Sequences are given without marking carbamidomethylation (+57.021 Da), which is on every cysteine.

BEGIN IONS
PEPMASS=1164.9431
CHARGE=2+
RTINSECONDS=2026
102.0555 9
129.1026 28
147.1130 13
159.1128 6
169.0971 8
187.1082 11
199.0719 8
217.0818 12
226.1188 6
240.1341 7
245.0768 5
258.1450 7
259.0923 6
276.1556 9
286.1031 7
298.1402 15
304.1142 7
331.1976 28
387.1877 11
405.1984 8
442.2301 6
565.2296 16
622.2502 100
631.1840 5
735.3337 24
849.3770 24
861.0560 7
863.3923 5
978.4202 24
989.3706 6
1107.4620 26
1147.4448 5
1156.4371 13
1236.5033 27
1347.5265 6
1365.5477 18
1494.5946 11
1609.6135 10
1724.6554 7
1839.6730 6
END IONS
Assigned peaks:
- 622.2502: y(5)
- 129.1026: y(1)-18
- 1236.5033: y(10)
- 1107.4620: y(9)
- 849.3770: y(7)
- 978.4202: y(8)
- 735.3337: y(6)
- 1365.5477: y(11)
- 565.2296: y(4)
- 298.1402: b(3)-18
- 1156.4371: p-17(2+)
- 147.1130: y(1)
- 217.0818: int(SE)
- 187.1082: b(2)
- 387.1877: y(3)-18
- 1494.5946: y(12)
- 1609.6135: y(13)
- 102.0555: immonium E
- 276.1556: y(2)
- 169.0971: b(2)-18
- 405.1984: y(3)
- 199.0719: int(SE-18)
- 1724.6554: y(14)
- 304.1142: int(SES)
- 258.1450: y(2)-18
- 286.1031: int(SES-18)
- 1347.5265: y(11)-18
- 259.0923: int(EE)
- 159.1128: a(2)
- 1839.6730: y(15)
- 245.0768: int(DE)
Candidates, best first: {"VSESSDDDEEEEENIGCEEK": "99%"}
Calculated mass: 2327.8707 Da | Mass error: +0.4 ppm | Organism: Homo sapiens

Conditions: Sample: Homo sapiens. Fragmentation type: HCD.